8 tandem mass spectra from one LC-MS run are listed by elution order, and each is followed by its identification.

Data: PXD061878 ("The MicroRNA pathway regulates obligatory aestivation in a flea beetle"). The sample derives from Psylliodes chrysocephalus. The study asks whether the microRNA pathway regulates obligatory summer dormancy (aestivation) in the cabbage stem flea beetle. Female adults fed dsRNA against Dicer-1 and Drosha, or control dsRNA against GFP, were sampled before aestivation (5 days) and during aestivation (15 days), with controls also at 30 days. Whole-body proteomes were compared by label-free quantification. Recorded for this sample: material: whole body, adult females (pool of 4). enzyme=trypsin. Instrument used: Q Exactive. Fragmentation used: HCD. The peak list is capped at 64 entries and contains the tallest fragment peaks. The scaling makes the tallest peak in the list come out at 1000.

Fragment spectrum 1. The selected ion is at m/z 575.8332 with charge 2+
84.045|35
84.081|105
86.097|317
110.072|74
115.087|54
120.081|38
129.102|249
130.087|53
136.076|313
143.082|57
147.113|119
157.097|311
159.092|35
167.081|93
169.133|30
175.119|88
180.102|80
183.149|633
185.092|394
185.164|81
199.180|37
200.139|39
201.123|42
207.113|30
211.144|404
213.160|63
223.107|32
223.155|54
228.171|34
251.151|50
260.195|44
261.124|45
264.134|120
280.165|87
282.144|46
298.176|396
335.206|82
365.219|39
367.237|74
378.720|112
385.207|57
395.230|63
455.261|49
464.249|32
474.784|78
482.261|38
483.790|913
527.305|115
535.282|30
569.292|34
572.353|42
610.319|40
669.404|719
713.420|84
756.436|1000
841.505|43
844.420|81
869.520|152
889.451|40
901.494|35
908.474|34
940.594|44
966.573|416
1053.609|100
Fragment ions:
y1 +R 175.119
y5 572.353
y6 +P 669.404
y6++ 335.206
y7 +S 756.436
y7++ 378.720
y8 +I 869.520
y9 +P 966.573
y9++ 483.790
y10 +S 1053.609
y10++ 527.305
b2 +PS 185.092
b3 +P 282.144
b4 +I 395.230
b5 +S 482.261
y9-H2O++ 474.784
b2-H2O 167.081
b3-H2O 264.134
b5-H2O 464.249
a2 157.097
a4 367.237
internal PI-CO 183.149
internal IV-CO 185.164
internal IS 201.123
internal PI 211.144
internal IV 213.160
internal SPI-H2O 280.165
internal SPI 298.176
internal SPIS 385.207
immonium Q-NH3 84.045
immonium L/I 86.097
Ranking:
* PSPISPGQIVR, 0.99
Molecular formula: C51H87N15O15
Precursor error: +1.1 ppm
Explained intensity: 77%
Source protein: Uncharacterized protein (PSYICH_LOCUS6100, A0A9P0G9E7)
Residues: 20-30

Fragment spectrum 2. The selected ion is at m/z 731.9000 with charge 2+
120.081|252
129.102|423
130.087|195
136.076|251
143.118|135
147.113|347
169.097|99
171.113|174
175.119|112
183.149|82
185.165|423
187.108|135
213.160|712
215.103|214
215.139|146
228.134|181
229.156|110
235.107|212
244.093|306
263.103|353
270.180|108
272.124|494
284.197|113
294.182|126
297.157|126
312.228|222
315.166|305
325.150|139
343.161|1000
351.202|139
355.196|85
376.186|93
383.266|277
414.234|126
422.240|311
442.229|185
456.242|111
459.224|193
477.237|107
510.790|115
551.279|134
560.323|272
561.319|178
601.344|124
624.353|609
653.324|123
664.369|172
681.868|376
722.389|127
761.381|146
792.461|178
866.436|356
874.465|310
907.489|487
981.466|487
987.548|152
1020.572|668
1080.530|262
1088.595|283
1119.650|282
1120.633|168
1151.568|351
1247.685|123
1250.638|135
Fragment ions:
y1 +K 147.113
y2 +F 294.182
y3 +G 351.202
y4 +A 422.240
y5 +E 551.279
y6 +L 664.369
y7 +K 792.461
y8 +D 907.489
y9 +L 1020.572
y9++ 510.790
y10 +V 1119.650
y10++ 560.323
y12++ +GA 624.353
y13++ +D 681.868
b2 +VD 215.103
b3 +G 272.124
b4 +A 343.161
b5 +V 442.229
y1-H2O 129.102
y1-NH3 130.087
b4-H2O 325.150
a2 187.108
a4 315.166
a5 414.234
parent-H2O++ 722.389
internal AV-CO 143.118
internal AV 171.113
internal VL-CO 185.165
internal VL 213.160
internal GAV 228.134
internal DGA 244.093
internal AVL 284.197
immonium F 120.081
Ranking:
* VDGAVLDKLEAGFK at M+1, 0.99
Molecular formula: C66H108N16O21
Explained intensity: 63%
Source protein: arginine kinase (PSYICH_LOCUS4145, A0A9P0CNS8)
Residues: 2-15

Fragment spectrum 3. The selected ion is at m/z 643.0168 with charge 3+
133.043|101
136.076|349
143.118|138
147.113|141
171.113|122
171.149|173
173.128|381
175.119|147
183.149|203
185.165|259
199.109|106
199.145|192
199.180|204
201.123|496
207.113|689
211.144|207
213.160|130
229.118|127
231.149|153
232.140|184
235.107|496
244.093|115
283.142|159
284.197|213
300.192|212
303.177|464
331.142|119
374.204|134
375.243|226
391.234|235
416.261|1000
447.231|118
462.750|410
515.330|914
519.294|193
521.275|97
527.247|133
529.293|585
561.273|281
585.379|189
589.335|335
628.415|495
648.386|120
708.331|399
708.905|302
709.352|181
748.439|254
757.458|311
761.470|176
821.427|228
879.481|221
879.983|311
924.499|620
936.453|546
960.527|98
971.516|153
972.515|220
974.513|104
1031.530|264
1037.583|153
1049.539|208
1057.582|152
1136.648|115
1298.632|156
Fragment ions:
y1 +R 175.119
y2 +G 232.140
y3 +A 303.177
y4 +L 416.261
y5 +V 515.330
y6 +L 628.415
y7 +E 757.458
y9 +GC[Carbamidomethyl] 974.513
y10 +G 1031.530
b3 +KVF 375.243
b5 +PI 585.379
b6 +Y 748.439
b11 1298.632
b2-NH3 211.144
internal VLA 284.197
internal FPIY 521.275
immonium C(cam) 133.043
immonium Y 136.076
Ranking:
* KVFPIYFGGC[Carbamidomethyl]ELVLAGR at M+1, 0.99
Molecular formula: C91H140N22O22S
Explained intensity: 34%
Source protein: Inter-alpha-trypsin inhibitor heavy chain H4-like (PSYICH_LOCUS14615, A0A9P0D959)
Residues: 562-578

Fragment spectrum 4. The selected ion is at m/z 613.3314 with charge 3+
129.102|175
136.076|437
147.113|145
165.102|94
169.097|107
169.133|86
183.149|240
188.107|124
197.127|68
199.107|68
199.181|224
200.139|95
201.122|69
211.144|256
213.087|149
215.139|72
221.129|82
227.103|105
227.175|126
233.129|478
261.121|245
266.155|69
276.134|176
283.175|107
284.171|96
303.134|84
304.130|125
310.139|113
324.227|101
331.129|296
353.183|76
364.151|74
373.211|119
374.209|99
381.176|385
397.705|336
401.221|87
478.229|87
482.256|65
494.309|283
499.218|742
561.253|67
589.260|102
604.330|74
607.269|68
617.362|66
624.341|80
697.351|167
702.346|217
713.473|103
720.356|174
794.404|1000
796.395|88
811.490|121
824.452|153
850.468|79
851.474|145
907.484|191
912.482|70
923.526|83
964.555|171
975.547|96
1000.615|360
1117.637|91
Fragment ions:
y1 +K 147.113
y4 +SFT 482.256
y6 +SQ 697.351
y7 +P 794.404
y7++ 397.705
y8 +L 907.484
b3 +FTD 364.151
b6 +VGS 607.269
b7 +I 720.356
y1-H2O 129.102
b6-H2O 589.260
b7-H2O 702.346
b9-H2O 912.482
a2 221.129
internal IPI 324.227
Ranking:
* FTDVGSIPILPSQSFTK at M+1, 0.99
Molecular formula: C85H133N19O26
Explained intensity: 28%
Source protein: glutamate dehydrogenase [NAD(P)(+)] (PSYICH_LOCUS13718, A0A9P0D849)
Residues: 475-491

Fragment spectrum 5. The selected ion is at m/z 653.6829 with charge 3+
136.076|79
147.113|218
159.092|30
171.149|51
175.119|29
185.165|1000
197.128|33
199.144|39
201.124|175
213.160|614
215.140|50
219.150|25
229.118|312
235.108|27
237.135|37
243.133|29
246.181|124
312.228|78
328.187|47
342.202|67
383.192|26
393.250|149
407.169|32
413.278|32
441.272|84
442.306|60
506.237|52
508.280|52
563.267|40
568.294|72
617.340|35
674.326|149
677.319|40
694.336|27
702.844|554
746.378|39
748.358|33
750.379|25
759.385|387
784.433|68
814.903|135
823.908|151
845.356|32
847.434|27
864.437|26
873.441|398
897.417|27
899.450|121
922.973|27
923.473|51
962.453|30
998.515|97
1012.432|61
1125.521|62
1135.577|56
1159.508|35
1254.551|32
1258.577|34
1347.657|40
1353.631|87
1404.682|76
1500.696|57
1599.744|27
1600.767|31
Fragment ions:
y1 +K 147.113
y2 +V 246.181
y3 +F 393.250
y3++ 197.128
y4 +D 508.280
y7 +DYL 899.450
y8 +V 998.515
y9 +H 1135.577
y9++ 568.294
y11 +PD 1347.657
y11++ 674.326
y12 +G 1404.682
y12++ 702.844
y13++ +I 759.385
y14++ +E 823.908
y15++ +V 873.441
y16++ +V 922.973
b2 +LV 213.160
b3 +V 312.228
b4 +E 441.272
y12-NH3++ 694.336
y13-H2O++ 750.379
y14-H2O++ 814.903
y15-H2O++ 864.437
a2 185.165
a4 413.278
internal VV-CO 171.149
internal VV 199.144
internal VE-CO 201.124
internal EI-CO 215.140
internal VE 229.118
internal HV 237.135
internal EI 243.133
internal VVE 328.187
internal VEI 342.202
internal IGPD 383.192
internal GPDH 407.169
immonium Y 136.076
y16++ 13C 923.473
Ranking:
* LVVEIGPDHVDYLDFVK at M+1, 0.99
Molecular formula: C92H140N20O27
Explained intensity: 85%
Source protein: Acylglycerol kinase, mitochondrial (PSYICH_LOCUS854, A0A9P0G3J8)
Residues: 342-358

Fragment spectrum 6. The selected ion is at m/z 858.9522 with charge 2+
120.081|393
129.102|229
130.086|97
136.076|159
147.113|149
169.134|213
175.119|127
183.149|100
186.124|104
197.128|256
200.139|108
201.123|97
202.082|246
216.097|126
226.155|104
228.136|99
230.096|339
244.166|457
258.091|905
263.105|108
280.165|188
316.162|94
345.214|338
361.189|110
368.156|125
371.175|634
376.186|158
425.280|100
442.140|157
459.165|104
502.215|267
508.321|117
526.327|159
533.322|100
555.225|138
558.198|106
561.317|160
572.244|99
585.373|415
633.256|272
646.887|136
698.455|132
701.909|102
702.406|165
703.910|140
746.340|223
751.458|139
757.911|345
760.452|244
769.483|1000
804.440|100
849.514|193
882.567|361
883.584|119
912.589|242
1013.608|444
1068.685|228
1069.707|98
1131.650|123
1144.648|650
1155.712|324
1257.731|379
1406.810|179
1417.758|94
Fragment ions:
y1 +K 147.113
y2 +P 244.166
y3 +T 345.214
y7 769.483
y8 +I 882.567
y9 +M 1013.608
y10 +M 1144.648
y11 +L 1257.731
y12 +C[Carbamidomethyl] 1417.758
y13++ +P 757.911
b2 +SN 202.082
b4 +PC[Carbamidomethyl] 459.165
y1-H2O 129.102
y1-NH3 130.086
y2-H2O 226.155
b4-NH3 442.140
b5-NH3 555.225
internal PC[Carbamidomethyl]L 371.175
internal IPTL 425.280
internal PC[Carbamidomethyl]LM 502.215
internal PTLLT 526.327
internal PC[Carbamidomethyl]LMM 633.256
internal PC[Carbamidomethyl]LMMI 746.340
Ranking:
* SNPC[Carbamidomethyl]LMMIPTLLTPK at M+1, 0.99
Molecular formula: C75H130N18O21S3
Explained intensity: 48%
Source protein: Glucose-methanol-choline oxidoreductase N-terminal domain-containing protein (PSYICH_LOCUS8905, A0A9P0CX51)
Residues: 444-458

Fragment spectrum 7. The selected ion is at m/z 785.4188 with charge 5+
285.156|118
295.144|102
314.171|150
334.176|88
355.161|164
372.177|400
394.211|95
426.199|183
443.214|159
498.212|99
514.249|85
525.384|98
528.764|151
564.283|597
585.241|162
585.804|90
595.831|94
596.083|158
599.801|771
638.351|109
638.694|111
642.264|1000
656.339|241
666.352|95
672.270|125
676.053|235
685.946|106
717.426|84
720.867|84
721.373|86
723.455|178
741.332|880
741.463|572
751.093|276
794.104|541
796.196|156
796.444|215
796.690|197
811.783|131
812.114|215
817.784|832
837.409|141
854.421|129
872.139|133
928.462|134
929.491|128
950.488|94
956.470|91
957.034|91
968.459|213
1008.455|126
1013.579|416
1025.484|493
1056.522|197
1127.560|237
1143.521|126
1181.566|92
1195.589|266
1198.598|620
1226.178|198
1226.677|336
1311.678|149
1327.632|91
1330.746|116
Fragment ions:
y3 +YC[Carbamidomethyl]R 498.212
y4 +S 585.241
y5 +G 642.264
y6 +V 741.332
y7 +L 854.421
y8 +N 968.459
y9 +G 1025.484
y11 +GI 1195.589
b7 666.352
b14++ 717.426
b18++ 957.034
b18+++ 638.351
b19++ +L 1013.579
b19+++ 676.053
b21+++ +PQ 751.093
b22+++ +E 794.104
b23++ +A 1226.178
b23+++ 817.784
b24+++ +Y 872.139
y9-NH3 1008.455
b12-NH3++ 595.831
internal IGN 285.156
internal YLG 334.176
internal PQE 355.161
internal PQEA 426.199
b23++ 13C 1226.677
Ranking:
* HSTVGAIKTAIQLLNLHDLPQEAYLGIGNLVGSYC[Carbamidomethyl]R at M+1, 0.90
Molecular formula: C174H281N49O52S
Explained intensity: 50%
Source protein: Apolipophorin (PSYICH_LOCUS3168, A0A9P0CET2)
Residues: 398-433

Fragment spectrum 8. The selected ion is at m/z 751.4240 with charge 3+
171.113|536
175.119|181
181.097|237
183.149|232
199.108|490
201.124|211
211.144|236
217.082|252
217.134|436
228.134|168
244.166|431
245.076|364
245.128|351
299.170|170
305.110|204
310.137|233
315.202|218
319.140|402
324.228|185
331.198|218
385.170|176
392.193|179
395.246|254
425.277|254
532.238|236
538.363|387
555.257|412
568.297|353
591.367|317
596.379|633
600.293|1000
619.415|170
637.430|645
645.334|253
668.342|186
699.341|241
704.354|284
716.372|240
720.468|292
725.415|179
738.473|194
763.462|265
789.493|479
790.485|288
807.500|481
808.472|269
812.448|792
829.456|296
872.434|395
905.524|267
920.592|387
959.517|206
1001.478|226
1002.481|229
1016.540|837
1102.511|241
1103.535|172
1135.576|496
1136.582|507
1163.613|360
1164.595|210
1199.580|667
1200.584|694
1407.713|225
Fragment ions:
y4 555.257
y5 +I 668.342
y7 +GF 872.434
y8 +E 1001.478
y10 +PT 1199.580
y10++ 600.293
b2 +TP 199.108
b4 +IL 425.277
b5 +L 538.363
b6 +V 637.430
b7 +T 738.473
y10-CH4SO 1135.576
y10-CH4SO++ 568.297
b2-H2O 181.097
b6-H2O 619.415
b7-H2O 720.468
b8-H2O 807.500
b9-H2O 920.592
a2 171.113
internal PIL 324.228
internal PTEG 385.170
internal PTEGF 532.238
y8 13C 1002.481
y10-CH4SO 13C 1136.582
y10 13C 1200.584
Ranking:
* TPILLVTSLIPTEGFINFM[Oxidation]K at M+2, 0.99
Molecular formula: C106H172N22O29S
Explained intensity: 45%
Source protein: Uncharacterized protein (PSYICH_LOCUS14928, A0A9P0GMS7)
Residues: 1275-1294